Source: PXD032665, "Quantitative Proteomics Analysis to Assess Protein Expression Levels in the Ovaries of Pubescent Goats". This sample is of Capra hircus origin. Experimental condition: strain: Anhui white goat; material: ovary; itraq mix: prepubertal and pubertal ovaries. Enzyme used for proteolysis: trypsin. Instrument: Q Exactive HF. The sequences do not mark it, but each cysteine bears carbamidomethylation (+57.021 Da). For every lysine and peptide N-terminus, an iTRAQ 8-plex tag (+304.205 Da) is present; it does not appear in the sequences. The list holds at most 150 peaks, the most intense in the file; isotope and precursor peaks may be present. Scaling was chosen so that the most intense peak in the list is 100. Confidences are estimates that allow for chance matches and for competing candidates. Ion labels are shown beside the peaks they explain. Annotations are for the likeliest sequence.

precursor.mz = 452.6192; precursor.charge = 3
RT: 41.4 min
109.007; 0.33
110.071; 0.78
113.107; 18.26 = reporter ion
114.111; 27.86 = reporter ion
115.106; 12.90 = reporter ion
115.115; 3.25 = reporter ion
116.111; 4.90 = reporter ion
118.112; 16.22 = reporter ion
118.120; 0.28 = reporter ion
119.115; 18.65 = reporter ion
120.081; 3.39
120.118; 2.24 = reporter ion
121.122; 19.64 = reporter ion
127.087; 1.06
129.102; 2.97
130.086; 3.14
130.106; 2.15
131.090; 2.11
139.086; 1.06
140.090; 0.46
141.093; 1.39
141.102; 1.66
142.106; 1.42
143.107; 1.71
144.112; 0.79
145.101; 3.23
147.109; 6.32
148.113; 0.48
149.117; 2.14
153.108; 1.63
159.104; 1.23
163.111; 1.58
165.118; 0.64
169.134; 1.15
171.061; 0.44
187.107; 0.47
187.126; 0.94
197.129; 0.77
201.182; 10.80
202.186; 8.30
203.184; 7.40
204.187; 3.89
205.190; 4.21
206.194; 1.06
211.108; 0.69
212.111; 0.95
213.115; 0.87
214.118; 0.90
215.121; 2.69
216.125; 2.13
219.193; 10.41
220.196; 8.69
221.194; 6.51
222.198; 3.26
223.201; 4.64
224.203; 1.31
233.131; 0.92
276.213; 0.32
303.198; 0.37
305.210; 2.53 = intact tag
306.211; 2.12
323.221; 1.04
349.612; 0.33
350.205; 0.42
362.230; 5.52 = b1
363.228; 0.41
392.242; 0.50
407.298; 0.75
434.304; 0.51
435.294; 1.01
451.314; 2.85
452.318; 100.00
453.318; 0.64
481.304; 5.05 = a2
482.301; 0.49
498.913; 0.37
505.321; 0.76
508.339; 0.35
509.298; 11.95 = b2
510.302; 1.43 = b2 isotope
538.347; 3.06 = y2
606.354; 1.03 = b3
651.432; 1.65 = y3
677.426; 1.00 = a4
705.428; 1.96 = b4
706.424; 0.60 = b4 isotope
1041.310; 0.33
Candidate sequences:
1. GFPVLSK - probable
Mods: only the fixed ones
Calculated mass: 1354.8434 Da
Precursor error: -5.6 ppm
Explained intensity: 40%
Backbone bonds with an ion: 5 of 6